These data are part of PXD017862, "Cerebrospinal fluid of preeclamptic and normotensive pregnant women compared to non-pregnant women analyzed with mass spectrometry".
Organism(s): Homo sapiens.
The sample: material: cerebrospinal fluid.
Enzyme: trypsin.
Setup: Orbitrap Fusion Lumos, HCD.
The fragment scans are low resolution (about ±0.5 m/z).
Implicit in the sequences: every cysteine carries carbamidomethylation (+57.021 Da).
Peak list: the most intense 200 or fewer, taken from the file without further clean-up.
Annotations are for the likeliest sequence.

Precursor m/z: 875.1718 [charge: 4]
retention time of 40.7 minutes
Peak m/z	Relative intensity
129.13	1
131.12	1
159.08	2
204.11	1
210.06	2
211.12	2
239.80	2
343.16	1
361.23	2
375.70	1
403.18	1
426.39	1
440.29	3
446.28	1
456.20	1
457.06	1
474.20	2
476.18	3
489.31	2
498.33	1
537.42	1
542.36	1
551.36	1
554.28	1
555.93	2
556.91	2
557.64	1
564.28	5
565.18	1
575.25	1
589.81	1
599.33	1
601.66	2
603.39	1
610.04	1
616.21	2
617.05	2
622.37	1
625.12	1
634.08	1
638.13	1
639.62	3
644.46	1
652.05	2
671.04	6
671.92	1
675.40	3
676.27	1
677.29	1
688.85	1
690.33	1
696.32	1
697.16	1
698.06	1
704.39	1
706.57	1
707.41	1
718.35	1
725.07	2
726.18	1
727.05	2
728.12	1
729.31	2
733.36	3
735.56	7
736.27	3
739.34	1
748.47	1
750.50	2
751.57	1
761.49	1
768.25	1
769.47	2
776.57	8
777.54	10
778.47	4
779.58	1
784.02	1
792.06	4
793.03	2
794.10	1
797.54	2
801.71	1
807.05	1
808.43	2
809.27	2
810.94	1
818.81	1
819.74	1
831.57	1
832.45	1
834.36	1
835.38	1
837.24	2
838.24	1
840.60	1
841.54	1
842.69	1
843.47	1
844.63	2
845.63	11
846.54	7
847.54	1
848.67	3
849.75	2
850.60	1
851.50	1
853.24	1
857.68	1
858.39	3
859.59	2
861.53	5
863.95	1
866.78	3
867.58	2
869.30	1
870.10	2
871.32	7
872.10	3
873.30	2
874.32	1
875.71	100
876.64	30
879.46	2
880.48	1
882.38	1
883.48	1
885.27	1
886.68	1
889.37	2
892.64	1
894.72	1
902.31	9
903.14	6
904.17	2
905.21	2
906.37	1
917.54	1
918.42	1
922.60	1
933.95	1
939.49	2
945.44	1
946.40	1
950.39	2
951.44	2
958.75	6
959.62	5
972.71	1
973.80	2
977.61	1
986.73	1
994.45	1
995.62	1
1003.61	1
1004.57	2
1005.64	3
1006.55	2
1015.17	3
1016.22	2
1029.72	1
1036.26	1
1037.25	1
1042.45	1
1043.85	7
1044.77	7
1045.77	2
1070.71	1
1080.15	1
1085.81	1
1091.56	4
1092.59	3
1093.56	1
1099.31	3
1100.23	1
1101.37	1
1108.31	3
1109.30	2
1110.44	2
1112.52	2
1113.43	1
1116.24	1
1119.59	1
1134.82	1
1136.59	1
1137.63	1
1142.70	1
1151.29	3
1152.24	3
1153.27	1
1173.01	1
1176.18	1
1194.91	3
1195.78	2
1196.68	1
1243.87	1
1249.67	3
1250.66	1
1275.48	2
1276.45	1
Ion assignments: 375.70: b6²⁺; 551.36: b4; 564.28: y15³⁺; 622.37: b5; 735.56: b13²⁺; 750.50: b6; 792.06: b14²⁺; 845.63: y15²⁺; 848.67: b15²⁺; 902.31: y16²⁺; 950.39: b8; 951.44: b8 iso1; 958.75: y17²⁺; 994.45: y8; 1015.17: y18²⁺; 1043.85: y19²⁺; 1151.29: y21²⁺
Candidates, best first: {"RHQEAQEACSSQGLILHGSGMLLPCGSDRFR": "99%"}
Modified residues: only the fixed ones; Monoisotopic mass: 3496.6511 Da; Mass error: +2.0 ppm; Protein: Amyloid beta precursor like protein 1 (APLP1, P51693); Protein positions: 173-203; Taxon: Homo sapiens; Neutral mass: 3496.658 Da; Residues the ladder does not order: R1-E4, E7-A8, C9-S10, S11-Q12, H17-L23, P24-R31